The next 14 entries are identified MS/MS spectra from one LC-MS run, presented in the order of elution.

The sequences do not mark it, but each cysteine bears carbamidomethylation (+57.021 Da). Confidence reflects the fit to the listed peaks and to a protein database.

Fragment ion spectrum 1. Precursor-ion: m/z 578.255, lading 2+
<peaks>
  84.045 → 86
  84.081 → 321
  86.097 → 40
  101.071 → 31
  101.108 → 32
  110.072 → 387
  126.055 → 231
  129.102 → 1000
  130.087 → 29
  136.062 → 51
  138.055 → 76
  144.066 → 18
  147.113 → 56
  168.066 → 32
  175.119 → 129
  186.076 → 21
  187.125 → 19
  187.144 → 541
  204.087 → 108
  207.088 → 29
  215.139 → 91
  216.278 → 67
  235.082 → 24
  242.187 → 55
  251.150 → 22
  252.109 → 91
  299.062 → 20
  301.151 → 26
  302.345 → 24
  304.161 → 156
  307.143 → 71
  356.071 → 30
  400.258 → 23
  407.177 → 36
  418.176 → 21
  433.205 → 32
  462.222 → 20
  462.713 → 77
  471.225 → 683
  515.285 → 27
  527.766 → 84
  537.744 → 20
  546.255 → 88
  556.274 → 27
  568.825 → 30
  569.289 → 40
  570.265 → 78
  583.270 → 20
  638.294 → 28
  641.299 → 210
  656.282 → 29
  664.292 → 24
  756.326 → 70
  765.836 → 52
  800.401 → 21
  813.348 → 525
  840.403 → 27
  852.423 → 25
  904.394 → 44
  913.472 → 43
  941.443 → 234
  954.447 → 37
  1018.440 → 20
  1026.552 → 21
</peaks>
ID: HNALM[+15.9949]HECK
Confidence: highly likely
Other candidates: nothing close
Mods: oxidation on M5; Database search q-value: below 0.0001
What each peak is: imm E-18 = 84.045; imm K-17 = 84.081; imm L/I = 86.097; imm K = 101.108; imm H = 110.072; y1-18 = 129.102; y1-17 = 130.087; y1 = 147.113; b2-17 = 235.082; b2 = 252.109; y2 = 307.143; y3-18 = 418.176; prec-64^2+ = 546.255; b5 = 583.270; y5-64 = 656.282; y7-64 = 840.403; y7 = 904.394; y8-64 = 954.447; y8 = 1018.440
Likely interfering peptide: TLKGDAHEER (2+), giving y1 = 175.119; b2 = 215.139; y2 = 304.161; b4 = 400.258; y3 = 433.205; b5 = 515.285; y4 = 570.265; y5 = 641.299; y6 = 756.326; y7 = 813.348; b8 = 852.423; y8 = 941.443

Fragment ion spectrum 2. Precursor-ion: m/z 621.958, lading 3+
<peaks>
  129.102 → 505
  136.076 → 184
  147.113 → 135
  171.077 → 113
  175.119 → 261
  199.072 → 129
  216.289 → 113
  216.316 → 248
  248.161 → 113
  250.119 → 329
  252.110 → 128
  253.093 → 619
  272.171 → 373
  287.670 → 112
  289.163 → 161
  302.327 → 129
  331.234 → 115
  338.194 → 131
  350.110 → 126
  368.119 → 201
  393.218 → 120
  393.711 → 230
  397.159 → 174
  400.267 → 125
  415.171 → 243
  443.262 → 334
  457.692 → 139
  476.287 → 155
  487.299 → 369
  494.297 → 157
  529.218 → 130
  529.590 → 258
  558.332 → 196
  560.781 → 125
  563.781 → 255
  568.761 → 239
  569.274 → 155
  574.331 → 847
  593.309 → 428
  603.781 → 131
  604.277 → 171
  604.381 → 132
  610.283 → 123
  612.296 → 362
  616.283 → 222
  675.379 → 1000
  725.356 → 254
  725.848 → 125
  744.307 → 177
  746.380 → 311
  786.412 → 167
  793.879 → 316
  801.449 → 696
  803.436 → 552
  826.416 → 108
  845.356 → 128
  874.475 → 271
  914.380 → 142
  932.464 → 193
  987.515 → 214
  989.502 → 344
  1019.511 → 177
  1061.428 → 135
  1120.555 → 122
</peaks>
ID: NYHNSQTSEQTSSKPR
Confidence: almost certain
Other candidates: nothing close
Mods: none; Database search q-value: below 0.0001
What each peak is: imm Y = 136.076; y1 = 175.119; a2 = 250.119; int. HN = 252.110; y2 = 272.171; y5^2+ = 287.670; y6^2+ = 338.194; y7-18^2+ = 393.218; y7-17^2+ = 393.711; b3-18 = 397.159; y3 = 400.267; b3 = 415.171; b8-18^2+ = 457.692; y4 = 487.299; b4 = 529.218; y14^3+ = 529.590; y10^2+ = 560.781; y5 = 574.331; prec-17^3+ = 616.283; y6 = 675.379; y13^2+ = 725.356; b6 = 744.307; y7-17 = 786.412; y14^2+ = 793.879; y7 = 803.436; b7 = 845.356; b8-18 = 914.380; y9 = 1019.511; b9 = 1061.428; y10 = 1120.555

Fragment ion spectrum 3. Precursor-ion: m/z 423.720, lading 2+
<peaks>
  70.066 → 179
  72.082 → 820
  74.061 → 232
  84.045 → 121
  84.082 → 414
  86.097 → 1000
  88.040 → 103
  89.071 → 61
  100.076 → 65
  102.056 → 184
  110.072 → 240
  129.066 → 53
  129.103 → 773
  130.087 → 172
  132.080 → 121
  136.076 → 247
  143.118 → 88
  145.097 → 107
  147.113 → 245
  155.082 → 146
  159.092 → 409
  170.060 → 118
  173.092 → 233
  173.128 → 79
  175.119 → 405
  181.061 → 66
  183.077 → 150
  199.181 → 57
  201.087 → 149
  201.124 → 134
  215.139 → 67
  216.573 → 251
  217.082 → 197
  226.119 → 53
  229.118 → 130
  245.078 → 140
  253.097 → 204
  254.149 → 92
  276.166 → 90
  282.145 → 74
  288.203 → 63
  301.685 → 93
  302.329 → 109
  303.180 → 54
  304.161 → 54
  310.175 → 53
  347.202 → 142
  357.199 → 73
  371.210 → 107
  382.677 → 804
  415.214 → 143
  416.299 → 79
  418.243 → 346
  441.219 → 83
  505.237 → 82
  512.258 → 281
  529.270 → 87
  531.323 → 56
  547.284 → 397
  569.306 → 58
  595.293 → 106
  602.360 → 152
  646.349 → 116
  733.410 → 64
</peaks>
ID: EAVEAATR
Confidence: almost certain
Other candidates: nothing close
Mods: none; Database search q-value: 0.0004; Protein match: Clathrin heavy chain (QR46_0544, A0A132NZG0); Taxon: Giardia duodenalis
What each peak is: imm V = 72.082; imm T = 74.061; imm E-18 = 84.045; a1 = 102.056; a2 = 173.092; y1 = 175.119; b2-18 = 183.077; b2 = 201.087; y2 = 276.166; b3-18 = 282.145; y3 = 347.202; y4 = 418.243; y5-18 = 529.270; y5 = 547.284; y6 = 646.349

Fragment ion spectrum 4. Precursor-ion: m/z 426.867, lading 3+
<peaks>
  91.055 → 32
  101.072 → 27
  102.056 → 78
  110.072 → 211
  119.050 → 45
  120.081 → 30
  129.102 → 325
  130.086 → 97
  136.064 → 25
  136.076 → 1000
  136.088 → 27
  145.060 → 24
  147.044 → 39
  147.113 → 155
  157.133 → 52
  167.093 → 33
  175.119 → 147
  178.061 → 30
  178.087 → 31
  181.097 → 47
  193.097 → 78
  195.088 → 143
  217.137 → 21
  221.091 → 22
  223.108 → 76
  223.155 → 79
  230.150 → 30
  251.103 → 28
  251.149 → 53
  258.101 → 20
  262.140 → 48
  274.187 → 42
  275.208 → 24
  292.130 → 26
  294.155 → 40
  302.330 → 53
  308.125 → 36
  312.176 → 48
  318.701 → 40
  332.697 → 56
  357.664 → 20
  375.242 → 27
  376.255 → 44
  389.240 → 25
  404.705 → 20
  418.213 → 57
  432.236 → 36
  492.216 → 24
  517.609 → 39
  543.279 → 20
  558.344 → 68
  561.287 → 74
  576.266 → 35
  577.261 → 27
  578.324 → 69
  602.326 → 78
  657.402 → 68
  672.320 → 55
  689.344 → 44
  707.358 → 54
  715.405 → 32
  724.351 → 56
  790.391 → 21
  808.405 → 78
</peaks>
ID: YSGYTESDTKK
Confidence: almost certain
Other candidates: nothing close
Mods: none; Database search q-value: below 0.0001
What each peak is: imm E = 102.056; y1-18 = 129.102; y1-17 = 130.086; imm Y = 136.076; int. SG = 145.060; y1 = 147.113; int. GY-28 = 193.097; int. GY = 221.091; a2 = 223.108; int. TK = 230.150; b2 = 251.103; y2 = 275.208; b3 = 308.125; y3 = 376.255; y7^2+ = 404.705; y5-17 = 561.287; y6-18 = 689.344; y6 = 707.358; y7-18 = 790.391; y7 = 808.405

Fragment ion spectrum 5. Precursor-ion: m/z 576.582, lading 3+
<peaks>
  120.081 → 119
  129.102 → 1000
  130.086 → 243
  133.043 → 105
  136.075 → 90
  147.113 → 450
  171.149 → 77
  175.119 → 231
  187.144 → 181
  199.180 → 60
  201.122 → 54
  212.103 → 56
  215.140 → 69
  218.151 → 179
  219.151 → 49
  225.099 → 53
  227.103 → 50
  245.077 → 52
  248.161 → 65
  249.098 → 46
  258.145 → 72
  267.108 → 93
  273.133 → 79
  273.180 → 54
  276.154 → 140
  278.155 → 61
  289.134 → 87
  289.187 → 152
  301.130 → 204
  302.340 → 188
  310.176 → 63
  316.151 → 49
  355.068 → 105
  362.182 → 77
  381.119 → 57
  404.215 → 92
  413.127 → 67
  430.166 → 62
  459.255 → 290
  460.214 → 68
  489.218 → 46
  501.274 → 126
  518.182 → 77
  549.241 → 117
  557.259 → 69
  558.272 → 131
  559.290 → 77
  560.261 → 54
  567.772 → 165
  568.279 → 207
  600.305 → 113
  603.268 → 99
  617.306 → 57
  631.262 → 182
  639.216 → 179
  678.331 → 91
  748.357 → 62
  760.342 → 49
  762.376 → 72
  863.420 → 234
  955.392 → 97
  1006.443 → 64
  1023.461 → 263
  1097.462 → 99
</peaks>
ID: HYCGIPECHDPNTK
Confidence: highly likely
Other candidates: nothing close
Mods: only the fixed ones; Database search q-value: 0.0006
What each peak is: y1-18 = 129.102; y1-17 = 130.086; imm C(cam) = 133.043; imm Y = 136.075; y1 = 147.113; y2 = 248.161; a2 = 273.133; b2 = 301.130; int. CHD = 413.127; y4 = 459.255; b4 = 518.182; y9^2+ = 549.241; y5-17 = 557.259; a5 = 603.268; b5 = 631.262; int. PECHD = 639.216; y9 = 1097.462

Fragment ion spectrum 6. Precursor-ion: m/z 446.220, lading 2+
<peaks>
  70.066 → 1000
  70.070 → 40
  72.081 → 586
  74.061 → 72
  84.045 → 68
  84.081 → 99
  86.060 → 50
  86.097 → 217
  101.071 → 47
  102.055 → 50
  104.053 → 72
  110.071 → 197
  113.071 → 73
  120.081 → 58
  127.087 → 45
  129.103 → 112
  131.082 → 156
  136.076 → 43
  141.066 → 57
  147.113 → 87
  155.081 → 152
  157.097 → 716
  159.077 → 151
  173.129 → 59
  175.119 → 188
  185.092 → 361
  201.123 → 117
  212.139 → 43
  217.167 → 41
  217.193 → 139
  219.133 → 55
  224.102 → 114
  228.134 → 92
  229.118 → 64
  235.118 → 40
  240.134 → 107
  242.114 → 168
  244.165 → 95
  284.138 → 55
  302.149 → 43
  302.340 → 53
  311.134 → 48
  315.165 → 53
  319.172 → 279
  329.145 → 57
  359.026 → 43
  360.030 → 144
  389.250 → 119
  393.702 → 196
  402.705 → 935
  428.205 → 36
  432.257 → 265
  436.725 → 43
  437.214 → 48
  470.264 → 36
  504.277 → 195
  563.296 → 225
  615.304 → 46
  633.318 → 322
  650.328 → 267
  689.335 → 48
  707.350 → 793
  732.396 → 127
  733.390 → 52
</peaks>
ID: SPGSMLGSR
Confidence: almost certain
Other candidates: nothing close
Mods: none; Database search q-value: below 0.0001; Protein match: Protein 21.1 (QR46_0232, A0A132P0C5); Taxon: Giardia duodenalis
What each peak is: imm P = 70.066; imm L/I = 86.097; imm M = 104.053; int. PG-28 = 127.087; int. PG = 155.081; a2 = 157.097; y1 = 175.119; b2 = 185.092; b3-18 = 224.102; b3 = 242.114; y3-17 = 302.149; b4-18 = 311.134; y3 = 319.172; b4 = 329.145; y8-18^2+ = 393.702; y8^2+ = 402.705; y4 = 432.257; prec-18^2+ = 437.214; y5 = 563.296; y6 = 650.328; y7-18 = 689.335; y7 = 707.350

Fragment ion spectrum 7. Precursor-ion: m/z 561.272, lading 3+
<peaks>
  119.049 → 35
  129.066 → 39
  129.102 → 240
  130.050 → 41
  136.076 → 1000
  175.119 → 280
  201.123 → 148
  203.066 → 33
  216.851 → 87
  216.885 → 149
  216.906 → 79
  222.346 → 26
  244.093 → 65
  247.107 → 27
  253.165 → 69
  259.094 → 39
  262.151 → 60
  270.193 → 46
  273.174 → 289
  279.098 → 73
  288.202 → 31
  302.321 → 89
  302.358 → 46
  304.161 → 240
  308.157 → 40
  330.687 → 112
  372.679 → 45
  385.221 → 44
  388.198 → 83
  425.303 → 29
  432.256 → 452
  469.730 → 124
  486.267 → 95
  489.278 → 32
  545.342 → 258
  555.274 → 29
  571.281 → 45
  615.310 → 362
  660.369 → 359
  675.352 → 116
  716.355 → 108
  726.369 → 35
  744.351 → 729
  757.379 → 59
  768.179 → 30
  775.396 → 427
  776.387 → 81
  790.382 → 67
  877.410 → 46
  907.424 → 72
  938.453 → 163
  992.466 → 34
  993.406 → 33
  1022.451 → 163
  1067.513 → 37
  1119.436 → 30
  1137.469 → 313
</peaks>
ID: LRDTEEYDDLKER
Confidence: almost certain
Other candidates: nothing close
Mods: none; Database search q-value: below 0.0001
What each peak is: imm Y = 136.076; y1 = 175.119; b2-17 = 253.165; int. EE = 259.094; b2 = 270.193; y4^2+ = 273.174; int. YD = 279.098; y2 = 304.161; b5^2+ = 308.157; y5^2+ = 330.687; b6^2+ = 372.679; b3 = 385.221; y6^2+ = 388.198; y3 = 432.256; y7^2+ = 469.730; b4 = 486.267; y4 = 545.342; prec-18^3+ = 555.274; b5 = 615.310; y5 = 660.369; a6 = 716.355; b6 = 744.351; y6-18 = 757.379; y6 = 775.396; b7 = 907.424; y7 = 938.453; b8 = 1022.451; y8 = 1067.513; b9 = 1137.469

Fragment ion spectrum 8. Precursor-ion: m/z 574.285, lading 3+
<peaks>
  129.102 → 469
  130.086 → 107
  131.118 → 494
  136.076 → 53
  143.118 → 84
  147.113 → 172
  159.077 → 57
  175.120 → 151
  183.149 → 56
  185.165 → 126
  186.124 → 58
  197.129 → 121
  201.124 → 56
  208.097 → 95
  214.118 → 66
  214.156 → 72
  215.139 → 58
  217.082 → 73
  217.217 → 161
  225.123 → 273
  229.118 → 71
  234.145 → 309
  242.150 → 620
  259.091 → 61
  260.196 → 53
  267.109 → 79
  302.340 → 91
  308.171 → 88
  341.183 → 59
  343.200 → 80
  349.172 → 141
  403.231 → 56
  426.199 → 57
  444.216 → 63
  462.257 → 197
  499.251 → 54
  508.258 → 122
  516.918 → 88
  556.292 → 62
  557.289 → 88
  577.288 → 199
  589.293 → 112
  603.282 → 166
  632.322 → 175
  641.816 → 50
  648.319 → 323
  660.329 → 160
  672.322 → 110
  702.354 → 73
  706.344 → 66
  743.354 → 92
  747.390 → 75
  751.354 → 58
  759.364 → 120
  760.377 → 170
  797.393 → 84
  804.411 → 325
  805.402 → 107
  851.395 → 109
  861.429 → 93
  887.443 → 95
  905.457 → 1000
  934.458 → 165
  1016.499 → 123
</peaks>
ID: KVEMDVGTTQDEQLK
Confidence: highly likely
Other candidates: nothing close
Mods: none; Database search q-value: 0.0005
What each peak is: y1-18 = 129.102; y1-17 = 130.086; y1 = 147.113; y2 = 260.196; b5 = 603.282; y5 = 632.322; b6 = 702.354; y6-17 = 743.354; b7 = 759.364; y6 = 760.377; y7 = 861.429
Likely interfering peptide: LQTGVADLDSK (2+), giving y2 = 234.145; b2 = 242.150; y3 = 349.172; y4 = 462.257; y6 = 648.319; y7 = 747.390; y8 = 804.411; y9 = 905.457

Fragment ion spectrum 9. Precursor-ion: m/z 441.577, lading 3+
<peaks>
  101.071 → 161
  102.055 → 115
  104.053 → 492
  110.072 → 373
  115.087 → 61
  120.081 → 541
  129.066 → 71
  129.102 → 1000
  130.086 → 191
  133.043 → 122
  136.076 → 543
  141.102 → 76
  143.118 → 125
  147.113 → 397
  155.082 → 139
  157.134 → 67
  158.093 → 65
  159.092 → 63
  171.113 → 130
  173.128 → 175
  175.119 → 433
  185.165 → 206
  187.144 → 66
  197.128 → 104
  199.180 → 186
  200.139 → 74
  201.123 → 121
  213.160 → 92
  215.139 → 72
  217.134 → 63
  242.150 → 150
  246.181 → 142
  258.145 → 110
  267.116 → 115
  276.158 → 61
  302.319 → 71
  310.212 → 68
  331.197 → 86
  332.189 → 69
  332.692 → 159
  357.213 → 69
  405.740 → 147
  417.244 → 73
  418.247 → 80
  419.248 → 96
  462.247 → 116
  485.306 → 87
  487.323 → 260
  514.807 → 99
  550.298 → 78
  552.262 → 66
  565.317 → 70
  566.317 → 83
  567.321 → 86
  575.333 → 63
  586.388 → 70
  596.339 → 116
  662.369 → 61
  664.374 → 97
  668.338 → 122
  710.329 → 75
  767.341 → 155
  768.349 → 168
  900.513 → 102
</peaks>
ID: MYKENAVLQVK
Confidence: almost certain
Other candidates: nothing close
Mods: none; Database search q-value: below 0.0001; Protein match: Protein 21.1 (QR46_2140, A0A132NUW5); Taxon: Giardia duodenalis
What each peak is: imm Q = 101.071; imm E = 102.055; imm M = 104.053; y1-18 = 129.102; y1-17 = 130.086; imm Y = 136.076; y1 = 147.113; y2 = 246.181; a2 = 267.116; y3-17 = 357.213; y4 = 487.323; y9^2+ = 514.807; y5 = 586.388; y10^2+ = 596.339; y8 = 900.513

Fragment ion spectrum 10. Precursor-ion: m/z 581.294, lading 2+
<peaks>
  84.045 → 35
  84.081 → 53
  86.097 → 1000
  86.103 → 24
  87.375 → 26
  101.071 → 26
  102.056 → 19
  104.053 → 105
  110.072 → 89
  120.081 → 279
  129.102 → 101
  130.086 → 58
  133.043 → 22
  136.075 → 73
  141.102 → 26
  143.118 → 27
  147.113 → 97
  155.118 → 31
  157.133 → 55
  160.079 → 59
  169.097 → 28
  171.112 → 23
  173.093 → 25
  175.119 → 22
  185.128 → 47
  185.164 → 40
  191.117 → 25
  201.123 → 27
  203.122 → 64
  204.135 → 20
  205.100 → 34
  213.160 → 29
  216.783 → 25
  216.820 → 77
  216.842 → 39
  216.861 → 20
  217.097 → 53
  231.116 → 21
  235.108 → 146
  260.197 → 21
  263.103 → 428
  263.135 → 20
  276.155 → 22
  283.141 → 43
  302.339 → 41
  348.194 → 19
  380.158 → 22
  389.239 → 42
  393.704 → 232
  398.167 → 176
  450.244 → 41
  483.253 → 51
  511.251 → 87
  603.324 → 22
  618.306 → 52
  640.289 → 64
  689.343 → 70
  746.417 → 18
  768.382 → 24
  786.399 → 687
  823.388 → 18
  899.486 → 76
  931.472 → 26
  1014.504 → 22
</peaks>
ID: FDIPANDIEK
Confidence: almost certain
Other candidates: nothing close
Mods: none; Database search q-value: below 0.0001; Protein match: SSU ribosomal protein S8P/S15A (QR46_2705, A0A132NT71); Taxon: Giardia duodenalis
What each peak is: imm E-18 = 84.045; imm K-17 = 84.081; imm L/I = 86.097; imm E = 102.056; imm F = 120.081; y1-18 = 129.102; y1-17 = 130.086; int. PA-28 = 141.102; y1 = 147.113; int. PA = 169.097; a2 = 235.108; b2 = 263.103; y2 = 276.155; int. PAN = 283.141; a3 = 348.194; y3 = 389.239; y7^2+ = 393.704; int. PAND = 398.167; y8^2+ = 450.244; int. PANDI = 511.251; y5 = 618.306; int. PANDIE = 640.289; y6 = 689.343; y7-18 = 768.382; y7 = 786.399; y8 = 899.486; y9 = 1014.504

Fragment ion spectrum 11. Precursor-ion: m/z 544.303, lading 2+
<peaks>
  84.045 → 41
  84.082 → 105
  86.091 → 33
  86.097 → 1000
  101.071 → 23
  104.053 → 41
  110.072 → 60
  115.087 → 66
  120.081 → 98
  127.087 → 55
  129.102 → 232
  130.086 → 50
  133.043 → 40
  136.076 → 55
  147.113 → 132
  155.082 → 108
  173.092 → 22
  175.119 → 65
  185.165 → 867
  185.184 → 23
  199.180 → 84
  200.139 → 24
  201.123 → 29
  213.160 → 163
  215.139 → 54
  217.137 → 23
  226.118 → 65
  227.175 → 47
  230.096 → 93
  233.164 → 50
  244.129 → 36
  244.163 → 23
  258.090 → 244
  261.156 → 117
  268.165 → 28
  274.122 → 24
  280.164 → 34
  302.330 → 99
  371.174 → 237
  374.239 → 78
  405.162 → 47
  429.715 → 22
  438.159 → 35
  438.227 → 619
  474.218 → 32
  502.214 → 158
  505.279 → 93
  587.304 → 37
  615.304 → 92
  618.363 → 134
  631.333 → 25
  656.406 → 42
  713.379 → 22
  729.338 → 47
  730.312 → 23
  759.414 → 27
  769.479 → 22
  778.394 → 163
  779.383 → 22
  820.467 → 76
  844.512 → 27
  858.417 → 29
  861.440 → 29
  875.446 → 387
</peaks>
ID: VIPCLMLNK
Confidence: almost certain
Other candidates: nothing close
Mods: only the fixed ones; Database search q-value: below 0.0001; Protein match: Protein Translation Elongation factor 2 (EF-2) (QR46_1356, A0A132NX19); Taxon: Giardia duodenalis
What each peak is: imm K-17 = 84.082; imm L/I = 86.097; imm M = 104.053; y1-18 = 129.102; y1-17 = 130.086; imm C(cam) = 133.043; y1 = 147.113; a2 = 185.165; b2 = 213.160; int. PC-28 = 230.096; y2-17 = 244.129; int. PC = 258.090; y2 = 261.156; int. CL = 274.122; int. IPC = 371.174; y3 = 374.239; int. CLM = 405.162; y7-17^2+ = 429.715; y7^2+ = 438.227; int. PCLM = 502.214; y4 = 505.279; y5 = 618.363; int. PCLMLN = 729.338; y6 = 778.394; y7-17 = 858.417; y7 = 875.446

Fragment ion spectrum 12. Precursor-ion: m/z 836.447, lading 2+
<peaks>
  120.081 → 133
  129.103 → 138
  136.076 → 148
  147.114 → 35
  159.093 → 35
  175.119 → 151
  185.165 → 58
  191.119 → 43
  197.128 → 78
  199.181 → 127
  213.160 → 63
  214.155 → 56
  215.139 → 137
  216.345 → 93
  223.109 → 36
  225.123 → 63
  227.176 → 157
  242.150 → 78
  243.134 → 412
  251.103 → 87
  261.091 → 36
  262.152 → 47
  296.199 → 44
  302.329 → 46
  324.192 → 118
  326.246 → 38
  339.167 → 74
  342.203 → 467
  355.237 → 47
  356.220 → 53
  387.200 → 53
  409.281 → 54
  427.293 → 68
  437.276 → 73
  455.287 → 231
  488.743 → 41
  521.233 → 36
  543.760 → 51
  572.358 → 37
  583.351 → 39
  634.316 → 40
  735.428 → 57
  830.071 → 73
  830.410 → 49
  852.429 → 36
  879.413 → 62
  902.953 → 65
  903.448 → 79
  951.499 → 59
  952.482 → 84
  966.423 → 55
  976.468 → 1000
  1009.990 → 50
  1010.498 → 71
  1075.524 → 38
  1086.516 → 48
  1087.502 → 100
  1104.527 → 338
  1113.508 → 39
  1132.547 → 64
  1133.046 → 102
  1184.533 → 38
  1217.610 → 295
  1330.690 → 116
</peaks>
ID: ELVIIQPGTSICWR
Confidence: almost certain
Other candidates: nothing close
Mods: only the fixed ones; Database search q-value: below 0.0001
What each peak is: imm W = 159.093; y1 = 175.119; int. LV-28 = 185.165; int. II-28 = 199.181; int. LV = 213.160; int. IQ-28 = 214.155; a2 = 215.139; b2-18 = 225.123; int. II = 227.176; int. IQ = 242.150; b2 = 243.134; b3-18 = 324.192; int. LVI = 326.246; b3 = 342.203; int. IIQ = 355.237; a4 = 427.293; b4-18 = 437.276; b4 = 455.287; y8^2+ = 488.743; y3 = 521.233; y9-18^2+ = 543.760; y4 = 634.316; y7 = 879.413; y8 = 976.468; y9-18 = 1086.516; y9-17 = 1087.502; y9 = 1104.527; y10 = 1217.610; y11 = 1330.690

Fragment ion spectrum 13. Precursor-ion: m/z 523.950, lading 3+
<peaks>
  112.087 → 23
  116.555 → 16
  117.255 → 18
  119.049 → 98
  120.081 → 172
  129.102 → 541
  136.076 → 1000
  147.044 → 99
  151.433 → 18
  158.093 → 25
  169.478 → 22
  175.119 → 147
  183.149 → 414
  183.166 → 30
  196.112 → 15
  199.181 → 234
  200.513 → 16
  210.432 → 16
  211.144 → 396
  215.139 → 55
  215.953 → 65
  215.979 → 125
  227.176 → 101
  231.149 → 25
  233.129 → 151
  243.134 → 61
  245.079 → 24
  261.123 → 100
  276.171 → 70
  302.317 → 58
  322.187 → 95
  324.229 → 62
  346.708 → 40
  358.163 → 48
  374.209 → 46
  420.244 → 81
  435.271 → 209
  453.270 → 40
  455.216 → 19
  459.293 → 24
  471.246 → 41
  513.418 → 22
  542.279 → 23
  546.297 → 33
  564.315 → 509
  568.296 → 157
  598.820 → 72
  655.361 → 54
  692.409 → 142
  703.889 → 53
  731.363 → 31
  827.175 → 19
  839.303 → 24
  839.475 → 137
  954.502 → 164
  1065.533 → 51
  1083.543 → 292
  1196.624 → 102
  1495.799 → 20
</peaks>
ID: YPLIEDFKELFR
Confidence: almost certain
Other candidates: nothing close
Mods: none; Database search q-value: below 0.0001
What each peak is: imm R-17 = 112.087; imm F = 120.081; imm Y = 136.076; y1-17 = 158.093; y1 = 175.119; int. PL-28 = 183.149; int. LI-28 = 199.181; int. PL = 211.144; int. IE-28 = 215.139; int. LI = 227.176; a2 = 233.129; int. IE = 243.134; int. ED = 245.079; b2 = 261.123; int. FK = 276.171; y2 = 322.187; int. PLI = 324.229; y5^2+ = 346.708; int. IED = 358.163; b3 = 374.209; y6^2+ = 420.244; y3 = 435.271; int. PLIE = 453.270; int. LIED = 471.246; y8^2+ = 542.279; y4-18 = 546.297; y4 = 564.315; int. PLIED = 568.296; y9^2+ = 598.820; y10^2+ = 655.361; y5 = 692.409; y11^2+ = 703.889; b6 = 731.363; y6 = 839.475; y7 = 954.502; y8-18 = 1065.533; y8 = 1083.543; y9 = 1196.624

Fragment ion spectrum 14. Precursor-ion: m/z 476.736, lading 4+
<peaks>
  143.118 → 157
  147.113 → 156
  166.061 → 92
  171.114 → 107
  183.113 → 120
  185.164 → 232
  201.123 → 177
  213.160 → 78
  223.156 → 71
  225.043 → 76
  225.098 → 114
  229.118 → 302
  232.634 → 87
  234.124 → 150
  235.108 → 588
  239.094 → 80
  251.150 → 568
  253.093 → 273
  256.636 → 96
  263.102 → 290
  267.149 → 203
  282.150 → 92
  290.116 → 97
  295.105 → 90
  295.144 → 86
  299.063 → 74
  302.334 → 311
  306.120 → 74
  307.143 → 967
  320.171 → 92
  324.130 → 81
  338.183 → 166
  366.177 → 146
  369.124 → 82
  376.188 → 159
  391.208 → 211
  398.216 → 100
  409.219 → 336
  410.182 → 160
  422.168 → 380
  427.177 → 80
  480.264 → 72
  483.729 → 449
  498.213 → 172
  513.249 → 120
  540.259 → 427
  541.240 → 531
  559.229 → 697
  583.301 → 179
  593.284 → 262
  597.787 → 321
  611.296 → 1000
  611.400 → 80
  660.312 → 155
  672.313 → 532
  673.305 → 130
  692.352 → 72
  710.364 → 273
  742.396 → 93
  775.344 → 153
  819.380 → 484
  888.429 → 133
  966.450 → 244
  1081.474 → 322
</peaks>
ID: LHSAMAVLDFFLHDCK
Confidence: almost certain
Other candidates: nothing close
Mods: only the fixed ones; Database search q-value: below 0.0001; Protein match: ornithine carbamoyltransferase (QR46_4600, A0A132NMX2); Taxon: Giardia duodenalis
What each peak is: int. AV-28 = 143.118; y1 = 147.113; int. AV = 171.114; int. VL-28 = 185.164; int. LD-28 = 201.123; int. VL = 213.160; a2 = 223.156; int. HS = 225.098; int. LD = 229.118; int. DF-28 = 235.108; b2 = 251.150; int. HD = 253.093; int. DF = 263.102; int. FF-28 = 267.149; y2-17 = 290.116; int. FF = 295.144; y2 = 307.143; b3-18 = 320.171; b3 = 338.183; int. LHD = 366.177; int. LDF = 376.188; b4-18 = 391.208; int. FLH = 398.216; b4 = 409.219; y3 = 422.168; int. HSAM = 427.177; y7^2+ = 483.729; b5 = 540.259; y8^2+ = 541.240; y4 = 559.229; a6 = 583.301; b6-18 = 593.284; y9^2+ = 597.787; b6 = 611.296; y5 = 672.313; b7-18 = 692.352; b7 = 710.364; y6 = 819.380; y7 = 966.450; y8 = 1081.474

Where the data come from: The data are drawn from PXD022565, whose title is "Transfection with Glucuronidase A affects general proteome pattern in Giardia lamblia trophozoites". Taxon: Giardia duodenalis assemblage B. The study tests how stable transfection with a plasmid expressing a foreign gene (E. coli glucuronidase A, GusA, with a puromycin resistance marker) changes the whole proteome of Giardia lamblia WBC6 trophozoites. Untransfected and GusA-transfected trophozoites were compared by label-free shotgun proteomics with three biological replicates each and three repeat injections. Sample details: strain: WBC6; material: trophozoites; genotype: wild type (untransfected); medium: modified TYI-S-33. Protein digestion was performed with trypsin. Fragment spectra were generated by HCD and measured on Q Exactive HF.